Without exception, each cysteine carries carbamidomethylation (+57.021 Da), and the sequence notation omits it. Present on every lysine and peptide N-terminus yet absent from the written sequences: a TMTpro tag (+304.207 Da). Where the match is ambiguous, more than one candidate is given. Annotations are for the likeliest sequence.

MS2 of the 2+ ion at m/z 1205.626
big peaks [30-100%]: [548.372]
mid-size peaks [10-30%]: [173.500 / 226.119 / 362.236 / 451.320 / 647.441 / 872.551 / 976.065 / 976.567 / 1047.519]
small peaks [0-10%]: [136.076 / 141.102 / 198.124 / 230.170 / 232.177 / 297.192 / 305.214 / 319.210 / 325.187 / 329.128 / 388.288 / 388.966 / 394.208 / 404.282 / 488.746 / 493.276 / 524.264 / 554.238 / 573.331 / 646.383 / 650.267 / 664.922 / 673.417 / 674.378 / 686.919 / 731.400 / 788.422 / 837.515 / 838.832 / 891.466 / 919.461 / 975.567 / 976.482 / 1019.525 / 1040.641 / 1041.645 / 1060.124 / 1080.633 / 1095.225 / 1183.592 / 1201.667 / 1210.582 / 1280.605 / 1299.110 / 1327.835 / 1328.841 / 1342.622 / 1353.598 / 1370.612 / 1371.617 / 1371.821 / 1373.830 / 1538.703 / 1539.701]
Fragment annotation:
* 451.320 = y1 +K
* 548.372 = y2 +P
* 647.441 = y3 +V
* 872.551 = y5 +PQ
* 1040.641 = y7 +PA
* 362.236 = b1 +G
* 573.331 = b3 +PN
* 674.378 = b4 +T
* 731.400 = b5 +G
* 788.422 = b6 +G
* 919.461 = b7 +M
* 976.482 = b8 +G
* 1047.519 = b9 +A
* 1210.582 = b10 +Y
* 1370.612 = b11 +C
* 1538.703 = b13 +PA
* 1353.598 = b11-NH3
* 646.383 = a4
* 891.466 = a7
* 1019.525 = a9
* 1342.622 = a11
* 198.124 = internal-PQ-CO
* 226.119 = internal-PQ
* 325.187 = internal-PQV
* 329.128 = internal-CPA
* 394.208 = internal-PAPQ
* 493.276 = internal-PAPQV
* 136.076 = immonium Y
* 305.214 = whole tag
* 1041.645 = y7 13C
* 1371.617 = b11 13C
* 1539.701 = b13 13C
Call: GPNTGGMGAYCPAPQVPK (confidence 99%)
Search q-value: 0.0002; Protein's organism: Rattus norvegicus; Measured neutral mass: 2409.237 Da; Order taken from the database: P2-N3, P12-A13, P14-Q15

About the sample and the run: Material from Rattus norvegicus was analysed. Conditions of this sample: material: whole brain. The digest was prepared with trypsin. These are HCD spectra acquired on Orbitrap Fusion.